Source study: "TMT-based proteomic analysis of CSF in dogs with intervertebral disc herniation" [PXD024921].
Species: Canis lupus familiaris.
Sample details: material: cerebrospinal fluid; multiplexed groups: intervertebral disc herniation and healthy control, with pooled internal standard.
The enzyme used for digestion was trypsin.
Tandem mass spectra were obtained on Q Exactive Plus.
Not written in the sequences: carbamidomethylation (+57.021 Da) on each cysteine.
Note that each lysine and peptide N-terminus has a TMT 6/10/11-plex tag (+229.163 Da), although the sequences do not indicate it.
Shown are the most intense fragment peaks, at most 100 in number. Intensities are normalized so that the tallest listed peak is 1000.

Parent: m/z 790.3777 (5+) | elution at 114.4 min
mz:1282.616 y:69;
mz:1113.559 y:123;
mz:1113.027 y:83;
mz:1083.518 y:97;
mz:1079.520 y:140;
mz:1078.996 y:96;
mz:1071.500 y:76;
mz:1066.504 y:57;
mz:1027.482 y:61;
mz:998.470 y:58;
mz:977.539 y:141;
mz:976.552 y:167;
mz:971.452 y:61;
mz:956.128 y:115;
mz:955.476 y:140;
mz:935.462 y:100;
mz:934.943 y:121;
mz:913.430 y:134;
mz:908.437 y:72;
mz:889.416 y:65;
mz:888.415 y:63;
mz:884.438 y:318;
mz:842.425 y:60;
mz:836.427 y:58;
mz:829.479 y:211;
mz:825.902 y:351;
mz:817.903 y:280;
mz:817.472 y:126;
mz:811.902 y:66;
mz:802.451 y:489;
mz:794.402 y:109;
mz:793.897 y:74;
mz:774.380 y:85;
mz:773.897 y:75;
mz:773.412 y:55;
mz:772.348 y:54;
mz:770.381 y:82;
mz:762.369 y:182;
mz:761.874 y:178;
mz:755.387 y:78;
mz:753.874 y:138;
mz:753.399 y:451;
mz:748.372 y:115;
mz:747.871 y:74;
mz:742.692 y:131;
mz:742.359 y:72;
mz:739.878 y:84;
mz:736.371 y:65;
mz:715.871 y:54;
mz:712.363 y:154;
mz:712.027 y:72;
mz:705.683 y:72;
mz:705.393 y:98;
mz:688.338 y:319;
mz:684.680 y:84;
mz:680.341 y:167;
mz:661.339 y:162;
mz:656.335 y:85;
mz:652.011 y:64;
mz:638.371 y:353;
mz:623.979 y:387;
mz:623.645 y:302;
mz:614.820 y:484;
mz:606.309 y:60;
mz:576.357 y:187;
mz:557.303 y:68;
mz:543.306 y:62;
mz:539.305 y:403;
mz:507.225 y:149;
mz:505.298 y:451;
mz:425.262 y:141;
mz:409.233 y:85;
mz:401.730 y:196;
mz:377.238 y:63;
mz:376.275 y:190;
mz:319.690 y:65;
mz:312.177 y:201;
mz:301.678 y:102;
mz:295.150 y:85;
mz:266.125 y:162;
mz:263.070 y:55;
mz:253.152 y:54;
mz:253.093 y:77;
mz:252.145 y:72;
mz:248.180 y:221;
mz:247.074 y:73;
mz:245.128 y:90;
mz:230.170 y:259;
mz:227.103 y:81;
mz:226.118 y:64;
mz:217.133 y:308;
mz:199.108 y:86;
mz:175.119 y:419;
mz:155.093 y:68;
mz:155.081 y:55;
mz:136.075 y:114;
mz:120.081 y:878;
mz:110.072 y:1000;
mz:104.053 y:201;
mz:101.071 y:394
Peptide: FQPLNFHDM[Oxidation]FQPFFDMIHQAQQAMDVNLHR [moderate] or FQPLNFHDMFQPFFDM[Oxidation]IHQAQQAMDVNLHR [very low]
Localization is not certain.
Protein match: Clusterin (CLU, P25473)
Interpreted peaks for the leading candidate: 101.071 = Q immonium | 104.053 = M immonium | 110.072 = H immonium | 120.081 = F immonium | 175.119 = y(1) | 217.133 = internal-PF-CO | 226.118 = internal-QP | 230.170 = whole tag | 245.128 = internal-PF | 247.074 = internal-DM | 253.093 = internal-HD | 263.070 = internal-DM[Oxidation] | 266.125 = internal-HQ | 295.150 = y(2)-NH3 | 312.177 = y(2) | 319.690 = y(5)++ | 377.238 = b(1) | 425.262 = y(3) | 505.298 = b(2) | 507.225 = internal-PFFD | 539.305 = y(4) | 557.303 = b(7)++ | 606.309 = y(10)++ | 614.820 = b(8)++ | 638.371 = y(5) | 688.338 = b(9)++ | 736.371 = y(6)-NH3 | 753.399 = y(6) | 761.874 = b(10)++ | 762.369 = b(10)++ isotope | 774.380 = y(13)++ | 825.902 = b(11)++ | 829.479 = b(5) | 884.438 = y(7) | 889.416 = b(19)+++ | 955.476 = y(8) | 976.552 = b(6) | 998.470 = b(22)+++ | 1027.482 = y(17)++ | 1066.504 = y(9)-NH3 | 1078.996 = b(15)++ | 1083.518 = y(9) | 1282.616 = y(11)